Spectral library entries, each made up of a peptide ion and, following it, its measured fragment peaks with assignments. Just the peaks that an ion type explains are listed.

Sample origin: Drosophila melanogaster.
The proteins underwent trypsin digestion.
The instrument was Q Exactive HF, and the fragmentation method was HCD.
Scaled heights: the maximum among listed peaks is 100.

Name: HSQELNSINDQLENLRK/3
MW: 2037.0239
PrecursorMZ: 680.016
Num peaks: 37
202.08 7 int NS
225.10 16 b2
244.09 7 int DQ
298.15 7 b5^2
303.21 7 y2
345.14 8 int SQE
358.14 8 int NDQ
389.68 16 b7-18^2
398.68 25 b7^2
416.30 10 y3
442.26 8 y7-17^2
442.76 8 y7-17^2 13C
482.20 24 b4
530.34 24 y4
556.79 9 y9-17^2
565.30 13 y9^2
567.29 7 a5
595.28 26 b5
659.39 51 y5
674.35 10 precursor-17^3
709.33 41 b6
772.47 49 y6
778.35 51 b7-18
796.36 61 b7
883.49 17 y7-17
891.44 16 b8-18
900.53 34 y7
909.44 19 b8
950.99 9 y16^2
998.52 8 y8-17
1015.56 36 y8
1112.56 26 y9-17
1129.60 100 y9
1138.51 11 b10
1266.58 11 b11
1329.73 7 y11
1443.76 7 y12
Estimated confidence: 99%

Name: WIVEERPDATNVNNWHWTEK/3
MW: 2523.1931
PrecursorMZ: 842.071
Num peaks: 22
272.18 99 a2
300.17 23 b2
377.20 9 y3
563.28 30 y4
700.34 22 y5
886.42 16 y6
925.44 6 y15-18^2
998.98 10 y16^2
1000.47 12 y7
1025.51 9 b8
1054.98 9 y17-17^2
1063.49 22 y17^2
1096.51 13 y8-18
1097.50 9 y8-17
1104.01 9 y18-18^2
1104.52 21 y18-17^2
1113.02 100 y18^2
1169.56 17 y19^2
1180.58 9 b10-17
1213.58 7 y9
1311.63 14 b11
1638.81 10 b14
Estimated confidence: 99%

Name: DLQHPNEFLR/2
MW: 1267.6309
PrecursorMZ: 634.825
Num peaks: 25
101.07 11 imm. Q
110.07 31 imm. H
120.08 5 imm. F
175.12 13 y1
201.12 15 a2
229.12 6 b2
242.15 2 int LQ
266.13 2 int QH
271.18 2 y2-17
357.18 4 b3
435.27 3 y3
447.73 5 y7-18^2
456.74 16 y7^2
466.24 8 a4
477.21 2 b4-17
494.24 13 b4
511.76 5 y8-18^2
512.25 6 y8-17^2
626.31 5 precursor-17^2
661.33 2 y5-17
678.36 4 y5
758.38 4 y6-17
775.41 100 y6
834.38 3 b7
912.47 27 y7
Estimated confidence: 99%